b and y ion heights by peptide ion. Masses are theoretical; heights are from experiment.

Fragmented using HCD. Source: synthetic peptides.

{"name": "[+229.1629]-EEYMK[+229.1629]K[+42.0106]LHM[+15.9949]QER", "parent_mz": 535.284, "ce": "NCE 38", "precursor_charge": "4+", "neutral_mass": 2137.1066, "MZ": [655.365, 570.312, 711.907, 175.119, 520.627, 432.220, 488.255, 651.319, 716.314, 358.661, 304.162, 359.213, 612.325, 782.359, 437.246, 569.639, 780.436, 678.885, 829.398, 999.504], "h": [100, 78, 58, 37, 27, 24, 24, 22, 11, 9, 7, 7, 4, 4, 3, 3, 3, 2, 2, 2], "ion": ["b6++", "b5++", "b7++", "y1", "b8+++", "y3", "b2", "b3", "y5", "y5++", "y2", "b1", "b10+++", "b4", "b6+++", "b9+++", "b8++", "y8++", "y6", "y7"]}

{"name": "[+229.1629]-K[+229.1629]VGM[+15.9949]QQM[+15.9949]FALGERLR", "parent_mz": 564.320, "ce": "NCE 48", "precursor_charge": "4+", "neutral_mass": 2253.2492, "MZ": [175.119, 372.263, 294.218, 630.368, 288.203, 481.283, 445.780, 222.656, 343.752, 509.810, 743.452, 814.489, 444.304, 315.688, 407.748, 587.428, 573.839, 720.891, 573.347], "h": [100, 61, 27, 27, 24, 23, 22, 21, 19, 13, 12, 12, 11, 9, 9, 8, 7, 5, 4], "ion": ["y1", "b3++", "b1++", "y5", "y2", "y8++", "b4++", "y3++", "b2++", "b5++", "y6", "y7", "y3", "y5++", "y7++", "b1", "b6++", "b8++", "y4"]}

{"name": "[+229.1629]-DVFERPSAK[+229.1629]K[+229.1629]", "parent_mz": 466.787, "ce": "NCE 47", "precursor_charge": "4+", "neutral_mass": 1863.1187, "MZ": [345.197, 444.266, 494.831, 376.276, 591.334, 446.305, 720.377, 402.789, 438.742, 507.317, 367.270, 382.257, 474.294], "h": [100, 61, 29, 27, 24, 17, 11, 8, 4, 4, 3, 3, 2], "ion": ["b1", "b2", "y5++", "y1", "b3", "y4++", "b4", "y3++", "b5++", "y9+++", "y2++", "y6+++", "y8+++"]}

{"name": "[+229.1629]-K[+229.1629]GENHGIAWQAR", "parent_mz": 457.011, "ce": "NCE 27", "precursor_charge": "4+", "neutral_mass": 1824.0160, "MZ": [361.210, 631.331, 444.271, 342.203, 541.311, 560.294, 398.905, 422.584, 512.801, 801.437, 374.215, 744.415, 633.372, 387.250, 175.119, 597.853, 246.156, 527.296, 280.651, 316.169, 469.751, 484.610, 526.773, 550.975], "h": [100, 54, 36, 32, 32, 24, 21, 17, 16, 11, 10, 9, 7, 6, 5, 4, 3, 3, 2, 2, 2, 2, 2, 1], "ion": ["b6+++", "y5", "b4++", "b5+++", "b6++", "y4", "b7+++", "b8+++", "b5++", "y7", "y3", "y6", "b8++", "b3++", "y1", "b7++", "y2", "b10+++", "y4++", "y5++", "y8++", "b9+++", "y9++", "b11+++"]}

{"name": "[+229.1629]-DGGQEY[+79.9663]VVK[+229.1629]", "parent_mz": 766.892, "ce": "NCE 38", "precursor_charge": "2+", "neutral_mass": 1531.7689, "MZ": [376.276, 345.197, 475.344, 716.341, 587.299, 459.240, 959.371, 574.413, 402.219, 1058.439, 1188.586, 1157.508, 817.442, 946.485, 1131.565], "h": [100, 77, 38, 29, 24, 21, 18, 17, 16, 14, 14, 11, 10, 4, 3], "ion": ["y1", "b1", "y2", "b5", "b4", "b3", "b6", "y3", "b2", "b7", "y8", "b8", "y4", "y5", "y7"]}

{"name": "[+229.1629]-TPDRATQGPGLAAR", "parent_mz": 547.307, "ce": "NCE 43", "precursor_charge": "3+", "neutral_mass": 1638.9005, "MZ": [175.119, 605.823, 641.373, 331.218, 549.312, 662.365, 543.298, 584.352, 655.352, 528.785, 487.299, 350.203, 697.883, 317.193, 733.402, 292.679, 870.479, 941.516, 769.432, 606.826, 246.156, 430.277, 500.275, 770.436, 871.484, 577.312, 1210.638, 1056.564, 321.190, 1153.616, 1309.697], "h": [100, 69, 50, 49, 44, 36, 34, 31, 28, 24, 21, 18, 18, 15, 13, 12, 12, 12, 11, 10, 9, 8, 8, 5, 5, 4, 3, 2, 1, 1, 1], "ion": ["y1", "b10++", "y7", "b1", "y11++", "b11++", "b3", "y6", "y13++", "b8++", "y5", "b4++", "b12++", "y3", "b13++", "y6++", "y9", "y10", "y8", "y12++", "y2", "y4", "b7++", "b5", "b6", "b9++", "b10", "b8", "y7++", "b9", "y13"]}

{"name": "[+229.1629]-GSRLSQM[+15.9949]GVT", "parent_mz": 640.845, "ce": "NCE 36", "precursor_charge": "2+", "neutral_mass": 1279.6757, "MZ": [1062.556, 531.782, 581.316, 287.192, 429.753, 120.066, 858.500, 730.441, 365.724, 503.271, 219.134, 530.325, 643.409], "h": [100, 73, 61, 45, 35, 26, 21, 19, 18, 18, 16, 16, 5], "ion": ["b8", "b8++", "b9++", "b1", "b6++", "y1", "b6", "b5", "b5++", "b7++", "y2", "b3", "b4"]}

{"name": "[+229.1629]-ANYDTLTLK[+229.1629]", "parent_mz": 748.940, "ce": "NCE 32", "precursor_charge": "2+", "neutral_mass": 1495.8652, "MZ": [693.341, 376.276, 804.539, 590.407, 301.207, 489.360, 907.472, 415.250, 1008.520, 794.388, 919.566, 1196.672, 1121.604, 703.492, 1082.630, 578.314], "h": [100, 73, 68, 49, 38, 37, 37, 34, 34, 33, 27, 25, 22, 21, 18, 17], "ion": ["b4", "y1", "y5", "y3", "b1", "y2", "b6", "b2", "b7", "b5", "y6", "y8", "b8", "y4", "y7", "b3"]}

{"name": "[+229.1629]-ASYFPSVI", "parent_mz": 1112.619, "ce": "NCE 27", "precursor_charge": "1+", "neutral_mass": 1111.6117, "MZ": [698.371, 551.303, 981.524, 882.456, 388.239, 301.207, 415.255, 562.324, 795.424], "h": [100, 34, 29, 11, 10, 6, 6, 5, 3], "ion": ["b4", "b3", "b7", "b6", "b2", "b1", "y4", "y5", "b5"]}

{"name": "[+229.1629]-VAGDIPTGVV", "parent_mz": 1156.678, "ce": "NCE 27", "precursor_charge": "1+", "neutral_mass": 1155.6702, "MZ": [685.408, 572.324, 1039.599, 472.277, 329.239, 400.276, 883.509, 940.530, 782.461, 457.297, 585.361, 828.446], "h": [100, 74, 26, 15, 9, 9, 8, 8, 4, 3, 3, 3], "ion": ["b5", "b4", "b9", "y5", "b1", "b2", "b7", "b8", "b6", "b3", "y6", "y9"]}

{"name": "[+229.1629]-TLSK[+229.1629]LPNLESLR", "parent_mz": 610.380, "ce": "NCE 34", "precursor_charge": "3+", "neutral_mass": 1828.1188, "MZ": [501.342, 727.953, 175.119, 606.889, 828.457, 444.800, 771.469, 375.235, 828.011, 749.961, 663.431, 331.218, 693.419, 444.302, 531.334, 941.541, 617.362], "h": [100, 84, 72, 61, 54, 43, 43, 39, 34, 30, 26, 20, 18, 10, 8, 8, 7], "ion": ["b5++", "b9++", "y1", "b7++", "y7", "b4++", "b10++", "y3", "b11++", "y11++", "b8++", "b1", "y10++", "b2", "b3", "y8", "y5"]}

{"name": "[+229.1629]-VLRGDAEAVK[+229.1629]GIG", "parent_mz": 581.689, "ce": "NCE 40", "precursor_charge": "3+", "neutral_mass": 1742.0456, "MZ": [385.740, 485.780, 603.403, 329.239, 521.298, 749.461, 570.832, 770.472, 773.508, 973.588, 442.323, 1041.589, 702.471, 299.716, 970.552, 1140.657, 707.914, 902.551, 328.226, 421.258], "h": [100, 34, 34, 27, 27, 27, 18, 18, 16, 16, 15, 15, 13, 11, 11, 11, 6, 6, 5, 5], "ion": ["b5++", "b7++", "y4", "b1", "b8++", "b10++", "b9++", "b5", "y6", "y8", "b2", "b8", "y5", "b3++", "b7", "b9", "y12++", "y7", "b4++", "b6++"]}

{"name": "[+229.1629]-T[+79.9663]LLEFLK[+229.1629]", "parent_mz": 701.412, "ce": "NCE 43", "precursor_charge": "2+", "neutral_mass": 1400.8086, "MZ": [376.276, 636.428, 489.360, 765.471, 411.184, 878.555, 991.639, 524.268, 913.463], "h": [100, 56, 53, 35, 22, 21, 13, 4, 2], "ion": ["y1", "y3", "y2", "y4", "b1", "y5", "y6", "b2", "b5"]}

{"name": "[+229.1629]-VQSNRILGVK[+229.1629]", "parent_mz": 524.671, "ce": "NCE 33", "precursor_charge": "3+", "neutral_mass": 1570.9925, "MZ": [532.366, 407.740, 376.276, 645.450, 622.388, 329.239, 758.534, 457.297, 475.344, 520.824, 598.869, 544.329, 464.282, 558.359, 549.335, 514.843, 658.372, 323.228, 457.821], "h": [100, 68, 56, 49, 48, 29, 26, 22, 17, 17, 15, 12, 11, 11, 10, 6, 6, 5, 4], "ion": ["y3", "b5++", "y1", "y4", "y9++", "b1", "y5", "b2", "y2", "b7++", "b9++", "b3", "b6++", "y8++", "b8++", "y7++", "b4", "y4++", "y6++"]}